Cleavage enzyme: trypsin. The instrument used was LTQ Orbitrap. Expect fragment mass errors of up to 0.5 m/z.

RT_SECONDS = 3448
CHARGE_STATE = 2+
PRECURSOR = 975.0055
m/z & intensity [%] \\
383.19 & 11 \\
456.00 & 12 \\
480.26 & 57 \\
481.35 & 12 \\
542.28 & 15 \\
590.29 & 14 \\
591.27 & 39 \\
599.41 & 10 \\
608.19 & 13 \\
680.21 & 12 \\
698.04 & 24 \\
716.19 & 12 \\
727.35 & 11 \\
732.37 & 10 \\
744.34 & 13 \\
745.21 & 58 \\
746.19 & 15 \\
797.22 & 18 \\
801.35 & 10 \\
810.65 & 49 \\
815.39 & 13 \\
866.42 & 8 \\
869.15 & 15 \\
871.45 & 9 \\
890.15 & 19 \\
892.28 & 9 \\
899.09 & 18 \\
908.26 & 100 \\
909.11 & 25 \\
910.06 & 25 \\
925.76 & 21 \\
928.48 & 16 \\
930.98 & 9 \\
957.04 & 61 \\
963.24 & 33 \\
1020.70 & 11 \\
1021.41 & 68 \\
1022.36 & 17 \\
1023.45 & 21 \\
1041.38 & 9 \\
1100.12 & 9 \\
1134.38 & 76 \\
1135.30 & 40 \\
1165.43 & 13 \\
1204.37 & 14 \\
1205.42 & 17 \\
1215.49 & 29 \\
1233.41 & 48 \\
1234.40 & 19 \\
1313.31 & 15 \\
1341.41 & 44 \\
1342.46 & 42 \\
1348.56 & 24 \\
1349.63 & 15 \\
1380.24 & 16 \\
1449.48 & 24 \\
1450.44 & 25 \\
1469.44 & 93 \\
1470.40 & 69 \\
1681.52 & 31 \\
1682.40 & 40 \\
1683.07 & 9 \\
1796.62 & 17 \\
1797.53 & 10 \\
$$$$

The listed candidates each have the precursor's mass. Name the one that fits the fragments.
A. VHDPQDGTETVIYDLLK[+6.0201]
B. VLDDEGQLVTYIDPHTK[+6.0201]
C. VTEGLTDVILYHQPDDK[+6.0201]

The answer is C. b and y ion matches: 6 for A, 6 for B and 22 for C.

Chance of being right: 0.99
Peak labels:
y3+ +DDK[+6.0201]: 383.19
y4+ +P: 480.26
y5+ +Q: 608.19
y6+ +H: 745.21
y7+ +Y: 908.26
y8+ +L: 1021.41
y9+ +I: 1134.38
y10+ +V: 1233.41
y11+ +D: 1348.56
y12+ +T: 1449.48
y14++ +GL: 810.65
b7+: 716.19
b8+ +V: 815.39
b9+ +I: 928.48
b10+ +L: 1041.38
b11+ +Y: 1204.37
b12+ +H: 1341.41
b13+ +Q: 1469.44
b15+ +PD: 1681.52
b16+ +D: 1796.62
y10-H2O+: 1215.49
b7-H2O+: 698.04
b8-H2O+: 797.22
b10-H2O+: 1023.45
y4+ M+1: 481.35
y6+ M+1: 746.19
y7+ M+1: 909.11
y8+ M+1: 1022.36
y9+ M+1: 1135.30
y10+ M+1: 1234.40
b12+ M+1: 1342.46
y11+ M+1: 1349.63
y12+ M+1: 1450.44
b13+ M+1: 1470.40
b15+ M+1: 1682.40
b16+ M+1: 1797.53